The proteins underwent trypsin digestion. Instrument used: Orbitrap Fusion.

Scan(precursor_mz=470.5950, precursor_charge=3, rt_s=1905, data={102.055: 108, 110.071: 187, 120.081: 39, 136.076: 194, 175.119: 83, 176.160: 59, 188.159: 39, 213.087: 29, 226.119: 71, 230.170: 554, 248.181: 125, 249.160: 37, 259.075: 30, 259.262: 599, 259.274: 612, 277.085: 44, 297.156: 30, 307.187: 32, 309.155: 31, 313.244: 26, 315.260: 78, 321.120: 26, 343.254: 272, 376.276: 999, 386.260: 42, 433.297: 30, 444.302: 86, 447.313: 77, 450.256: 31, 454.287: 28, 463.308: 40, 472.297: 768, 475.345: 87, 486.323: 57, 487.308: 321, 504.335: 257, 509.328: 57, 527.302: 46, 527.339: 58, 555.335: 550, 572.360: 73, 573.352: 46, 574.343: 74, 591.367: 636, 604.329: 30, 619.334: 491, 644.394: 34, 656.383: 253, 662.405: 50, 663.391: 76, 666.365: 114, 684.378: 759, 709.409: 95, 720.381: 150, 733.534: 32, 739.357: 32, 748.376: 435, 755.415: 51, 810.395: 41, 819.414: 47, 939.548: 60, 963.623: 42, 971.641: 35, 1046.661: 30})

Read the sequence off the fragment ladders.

Since the precursor at m/z 470.5950 has charge 3+, its neutral mass is 1408.763 Da.

Reading from the C-terminal end, the y series starts at water plus a proton (19.018):
y1 376.276: +357.258 = K(+229.16)
y2 504.335: +128.059 = Q
y3 591.367: +87.032 = S
y4 662.405: +71.038 = A
End of the y ladder to MH+: 747.37 = an open gap

b series, read from the N-terminus, starting from a proton (1.007):
b1 343.254: +342.247 = L/I with the terminal +229.16
b2 472.297: +129.043 = E
b3 619.334: +147.037 = M(+15.99)
b4 748.376: +129.042 = E
b5 819.414: +71.038 = A
Interval from the last b ion to the full peptide (MH+ less H2O): 572.35 = an open gap

It matches (tmt)-LEM(ox)EASQK(tmt), which is 1408.764 Da by calculation. The mass differences alone cannot distinguish L from I.

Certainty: very high
Ion assignments: 376.276 y1; 504.335 y2; 591.367 y3; 662.405 y4; 343.254 b1; 472.297 b2; 619.334 b3; 748.376 b4; 819.414 b5; 486.323 y2-H2O; 487.308 y2-NH3; 573.352 y3-H2O; 574.343 y3-NH3; 644.394 y4-H2O; 454.287 b2-H2O; 555.335 b3-CH4SO; 684.378 b4-CH4SO; 755.415 b5-CH4SO; 315.260 a1; 444.302 a2; 720.381 a4; 259.075 EM(ox)-H2O internal; 277.085 EM(ox) internal; 102.055 immonium E; 230.170 tag ion